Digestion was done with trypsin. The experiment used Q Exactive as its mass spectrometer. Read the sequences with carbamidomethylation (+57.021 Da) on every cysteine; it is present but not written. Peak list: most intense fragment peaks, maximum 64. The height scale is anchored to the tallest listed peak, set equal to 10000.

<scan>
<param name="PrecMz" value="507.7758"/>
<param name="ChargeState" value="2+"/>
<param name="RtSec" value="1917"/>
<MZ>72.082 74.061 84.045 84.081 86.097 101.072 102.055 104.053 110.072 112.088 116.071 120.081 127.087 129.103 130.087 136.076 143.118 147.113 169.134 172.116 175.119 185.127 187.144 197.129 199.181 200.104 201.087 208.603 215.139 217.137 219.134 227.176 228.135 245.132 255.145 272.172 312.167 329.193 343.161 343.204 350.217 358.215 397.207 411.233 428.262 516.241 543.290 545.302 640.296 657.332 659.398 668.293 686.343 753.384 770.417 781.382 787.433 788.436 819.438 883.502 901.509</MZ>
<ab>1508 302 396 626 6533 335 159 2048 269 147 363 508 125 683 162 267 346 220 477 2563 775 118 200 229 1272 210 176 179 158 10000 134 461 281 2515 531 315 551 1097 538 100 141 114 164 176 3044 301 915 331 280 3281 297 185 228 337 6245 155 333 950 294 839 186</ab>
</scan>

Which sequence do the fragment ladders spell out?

With a charge of 2+, the precursor at m/z 507.7758 amounts to 1013.537 Da as a neutral molecule.

y series, C-terminal residue first, counted from water plus a proton (19.018):
y1 175.119: +156.101 = R
y2 272.172: +97.053 = P
y3 329.193: +57.021 = G
y4 428.262: +99.069 = V
y5 543.290: +115.028 = D
y6 657.332: +114.042 = N
y7 770.417: +113.085 = L/I
y8 883.502: +113.085 = L/I
End of the y ladder to MH+: 131.04 = M

The b series is read from the N-terminus and starts from a proton (1.007):
b2 245.132: +244.125 = a gap, perhaps F + P, or L/I + M
b3 358.215: +113.083 = L/I

The match is MIINDVGPR (calculated mass 1013.533 Da). The mass differences alone cannot distinguish L from I.

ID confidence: very strong
Fragment matches: {"175.119": "y1", "272.172": "y2", "329.193": "y3", "428.262": "y4", "543.290": "y5", "657.332": "y6", "770.417": "y7", "883.502": "y8", "245.132": "b2", "358.215": "b3", "255.145": "y2-NH3", "312.167": "y3-NH3", "411.233": "y4-NH3", "753.384": "y7-NH3", "217.137": "a2", "199.181": "internal-II-CO", "227.176": "internal-II", "228.135": "internal-IN", "343.161": "internal-IND", "72.082": "imm V", "86.097": "imm L/I", "104.053": "imm M", "112.088": "imm R-NH3"}